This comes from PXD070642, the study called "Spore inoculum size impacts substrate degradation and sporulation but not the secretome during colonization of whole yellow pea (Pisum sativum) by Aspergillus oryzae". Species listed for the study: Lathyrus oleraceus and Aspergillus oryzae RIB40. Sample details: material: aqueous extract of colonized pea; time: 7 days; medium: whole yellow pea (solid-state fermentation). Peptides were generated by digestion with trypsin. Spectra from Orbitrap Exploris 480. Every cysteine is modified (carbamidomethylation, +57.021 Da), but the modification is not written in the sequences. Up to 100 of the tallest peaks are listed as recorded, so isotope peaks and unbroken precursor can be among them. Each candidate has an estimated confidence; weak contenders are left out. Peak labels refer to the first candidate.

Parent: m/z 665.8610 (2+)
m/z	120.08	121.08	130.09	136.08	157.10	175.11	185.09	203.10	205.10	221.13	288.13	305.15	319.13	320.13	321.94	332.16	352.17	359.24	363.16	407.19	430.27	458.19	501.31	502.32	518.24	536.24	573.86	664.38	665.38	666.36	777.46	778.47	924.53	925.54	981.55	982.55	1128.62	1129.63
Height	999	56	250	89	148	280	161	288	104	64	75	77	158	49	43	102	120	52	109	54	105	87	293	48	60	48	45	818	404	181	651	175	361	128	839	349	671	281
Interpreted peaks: F immonium 120.08, F immonium 13C 121.08, Y immonium 136.08, a2 175.11, b2-H2O 185.09, b2 203.10, internal FG 205.10, b3-H2O 332.16, internal FGF 352.17, y3 359.24, b4 407.19, y4 430.27, y5 501.31, b5-H2O 536.24, y7 777.46, y7 13C 778.47, y8 924.53, y8 13C 925.54, y9 981.55, y9 13C 982.55, y10 1128.62, y10 13C 1129.63
Peptide call: TTFGFLYAALAR (secure)
PTMs: none
Monoisotopic mass: 1329.7081 Da
Error: -0.5 ppm
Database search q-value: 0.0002
Taxon: Aspergillus oryzae
Residues the ladder does not order: L6-Y7, L10-R12